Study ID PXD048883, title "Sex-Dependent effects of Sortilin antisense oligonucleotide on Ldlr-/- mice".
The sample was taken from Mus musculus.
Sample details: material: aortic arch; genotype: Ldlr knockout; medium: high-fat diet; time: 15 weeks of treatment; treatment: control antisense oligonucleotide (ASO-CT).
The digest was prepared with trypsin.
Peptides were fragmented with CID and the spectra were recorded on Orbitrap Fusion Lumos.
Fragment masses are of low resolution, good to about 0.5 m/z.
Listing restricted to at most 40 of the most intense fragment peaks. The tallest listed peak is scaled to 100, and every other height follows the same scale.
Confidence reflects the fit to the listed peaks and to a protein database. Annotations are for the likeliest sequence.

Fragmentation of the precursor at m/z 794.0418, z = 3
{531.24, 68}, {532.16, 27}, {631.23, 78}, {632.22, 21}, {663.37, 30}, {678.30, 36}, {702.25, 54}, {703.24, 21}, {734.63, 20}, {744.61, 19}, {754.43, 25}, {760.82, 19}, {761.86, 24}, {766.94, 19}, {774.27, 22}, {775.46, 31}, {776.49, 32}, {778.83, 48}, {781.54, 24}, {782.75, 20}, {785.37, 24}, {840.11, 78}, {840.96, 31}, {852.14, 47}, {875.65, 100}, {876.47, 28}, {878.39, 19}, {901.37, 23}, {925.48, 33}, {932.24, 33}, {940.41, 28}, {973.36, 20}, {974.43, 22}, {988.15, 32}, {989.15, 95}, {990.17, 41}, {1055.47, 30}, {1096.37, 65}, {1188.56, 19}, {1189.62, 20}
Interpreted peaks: y5 531.24, y6 +F 678.30, y8 +DF 940.41, y9 +D 1055.47, y12^2+ +RAW 734.63, y14^2+ +PL 840.11, y15^2+ +A 875.65, y16^2+ +L 932.24, y17^2+ +N 989.15, y19^2+ +DV 1096.37, b5 631.23, b6 +A 702.25, b11^2+ 663.37, b13^2+ +DD 778.83, b14^2+ +F 852.14, b15^2+ +F 925.48, b16^2+ +P 974.43, y5 isotope 532.16, b5 isotope 632.22, b6 isotope 703.24
Proposed sequence: [Acetyl]-M[Oxidation]DVNLAPLRAWDDFFPGSDR
Chance of being right: 0.99
Close rivals: none
Mods: acetylation on the N-terminus and oxidation on M1 | Calculated mass: 2379.0954 Da | Precursor error: +3.4 ppm | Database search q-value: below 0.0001 | Species: Mus musculus | Neutral mass: 2379.104 Da | Order taken from the database: D2-V3, P7-L8, R9-W11, G17-R20